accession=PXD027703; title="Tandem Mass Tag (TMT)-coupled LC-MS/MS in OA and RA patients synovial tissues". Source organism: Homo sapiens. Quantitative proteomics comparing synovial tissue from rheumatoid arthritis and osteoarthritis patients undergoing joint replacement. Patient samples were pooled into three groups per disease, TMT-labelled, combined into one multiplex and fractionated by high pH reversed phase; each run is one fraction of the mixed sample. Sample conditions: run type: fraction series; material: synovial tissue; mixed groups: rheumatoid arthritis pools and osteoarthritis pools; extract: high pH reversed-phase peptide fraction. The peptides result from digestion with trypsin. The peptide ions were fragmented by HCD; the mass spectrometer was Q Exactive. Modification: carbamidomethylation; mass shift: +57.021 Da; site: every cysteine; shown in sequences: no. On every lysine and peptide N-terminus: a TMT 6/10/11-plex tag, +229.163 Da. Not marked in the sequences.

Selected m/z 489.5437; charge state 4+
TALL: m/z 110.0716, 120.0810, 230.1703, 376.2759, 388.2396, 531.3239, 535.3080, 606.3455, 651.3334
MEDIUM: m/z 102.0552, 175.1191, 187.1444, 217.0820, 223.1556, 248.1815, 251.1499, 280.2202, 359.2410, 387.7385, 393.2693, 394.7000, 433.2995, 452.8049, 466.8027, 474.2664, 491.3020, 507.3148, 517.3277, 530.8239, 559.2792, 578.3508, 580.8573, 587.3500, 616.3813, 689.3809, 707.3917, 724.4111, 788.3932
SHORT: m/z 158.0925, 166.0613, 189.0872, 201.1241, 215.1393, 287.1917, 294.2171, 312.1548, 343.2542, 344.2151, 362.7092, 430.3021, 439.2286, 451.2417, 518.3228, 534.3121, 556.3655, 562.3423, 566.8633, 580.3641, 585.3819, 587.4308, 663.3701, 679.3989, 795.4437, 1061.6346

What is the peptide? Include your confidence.
KPTFEVAHLDLAR
P(correct): 0.99

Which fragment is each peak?
E immonium: 102.0552
H immonium: 110.0716
F immonium: 120.0810
y1-NH3: 158.0925
y1: 175.1191
int(HL-CO): 223.1556
whole tag: 230.1703
int(HL): 251.1499
b1++: 294.2171
y3: 359.2410
y6++: 362.7092
b3++: 393.2693
b4++: 466.8027
y4: 474.2664
b5++: 531.3239
b6++: 580.8573
y5: 587.3500
b1: 587.4308
b7++: 616.3813
y6-NH3: 707.3917
y6: 724.4111
y7: 795.4437
b5: 1061.6346

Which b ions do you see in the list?
b1, b3, b4, b5, b6 and b7.

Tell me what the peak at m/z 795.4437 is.
m/z 795.4437: y7, the last 7 residues (AHLDLAR), charge 1+.